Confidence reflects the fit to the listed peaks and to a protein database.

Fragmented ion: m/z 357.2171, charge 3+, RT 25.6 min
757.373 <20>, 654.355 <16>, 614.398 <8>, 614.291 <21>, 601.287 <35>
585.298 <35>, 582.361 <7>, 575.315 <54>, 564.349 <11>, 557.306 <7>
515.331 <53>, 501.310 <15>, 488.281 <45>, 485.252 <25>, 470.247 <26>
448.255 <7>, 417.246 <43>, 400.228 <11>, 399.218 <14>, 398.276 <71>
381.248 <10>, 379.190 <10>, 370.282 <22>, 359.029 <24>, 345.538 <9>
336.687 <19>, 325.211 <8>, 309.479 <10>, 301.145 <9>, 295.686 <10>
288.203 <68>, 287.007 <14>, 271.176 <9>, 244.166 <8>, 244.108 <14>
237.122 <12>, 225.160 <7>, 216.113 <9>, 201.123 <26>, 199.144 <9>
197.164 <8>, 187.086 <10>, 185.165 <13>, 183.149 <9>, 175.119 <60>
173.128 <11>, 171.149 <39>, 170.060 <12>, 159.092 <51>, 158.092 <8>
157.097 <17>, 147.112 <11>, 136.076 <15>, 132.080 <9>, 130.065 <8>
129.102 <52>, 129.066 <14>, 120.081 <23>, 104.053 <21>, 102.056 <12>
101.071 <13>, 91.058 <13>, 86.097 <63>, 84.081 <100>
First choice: KLGVPSAEIR - 99%
Molecular formula: C47H84N14O14; Calculated mass: 1068.6291 Da; Precursor error: +0.3 ppm; Cleavages seen: 6 of 9; Protein match: Malate dehydrogenase (mdh, Q0RE66); Location: 171-180; Taxon: Frankia alni; Precursor neutral mass: 1068.629 Da; Order not fixed by the main ion series: K1-V4
Ions assigned:
175.119  y1+
288.203  y2+
417.246  y3+
488.281  y4+
575.315  y5+
336.687  y6++
398.276  b4+
582.361  b6+
158.092  y1-NH3+
271.176  y2-NH3+
557.306  y5-H2O+
654.355  y6-H2O+
225.160  b2-NH3+
381.248  b4-NH3+
564.349  b6-H2O+
370.282  a4+
84.081  immonium K-NH3
86.097  immonium L/I
102.056  immonium E

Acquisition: Sample species: Frankia alni. Sample conditions: strain: ACN14a. The digesting enzyme was trypsin. For these measurements the instrument was Q Exactive HF.